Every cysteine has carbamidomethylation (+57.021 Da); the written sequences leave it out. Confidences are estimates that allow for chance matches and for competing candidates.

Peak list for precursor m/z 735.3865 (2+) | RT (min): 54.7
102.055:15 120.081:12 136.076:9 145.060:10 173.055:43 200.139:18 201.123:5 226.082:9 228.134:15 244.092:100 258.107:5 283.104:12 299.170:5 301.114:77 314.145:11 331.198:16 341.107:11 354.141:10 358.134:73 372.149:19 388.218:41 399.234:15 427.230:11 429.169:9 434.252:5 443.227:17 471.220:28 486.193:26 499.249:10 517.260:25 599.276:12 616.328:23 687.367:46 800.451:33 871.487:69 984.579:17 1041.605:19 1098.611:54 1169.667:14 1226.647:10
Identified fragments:
| m/z | ion |
|---|---|
| 102.055 | E immonium |
| 145.060 | a1 |
| 173.055 | b1 |
| 226.082 | b2-H2O |
| 228.134 | int GGL |
| 244.092 | b2 |
| 283.104 | b3-H2O |
| 299.170 | int AGGL |
| 301.114 | b3 |
| 331.198 | y3 |
| 354.141 | b4-H2O |
| 372.149 | b4 |
| 388.218 | y4 |
| 429.169 | b5 |
| 486.193 | b6 |
| 499.249 | y5-H2O |
| 517.260 | y5 |
| 599.276 | b7 |
| 616.328 | y6 |
| 687.367 | y7 |
| 800.451 | y8 |
| 871.487 | y9 |
| 984.579 | y10 |
| 1098.611 | y12 |
Shortlist:
1) [Carbamyl]-EAGAGGLAIAVEGPSK | probable
Precursor error: +4.3 ppm; Matched intensity: 73%; From protein: Filamin-A (FLNA, P21333); Organism: Homo sapiens; Neutral mass: 1468.758 Da

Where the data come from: The sample was prepared from Homo sapiens. The protein sample was treated with trypsin for digestion. Fragmentation = HCD.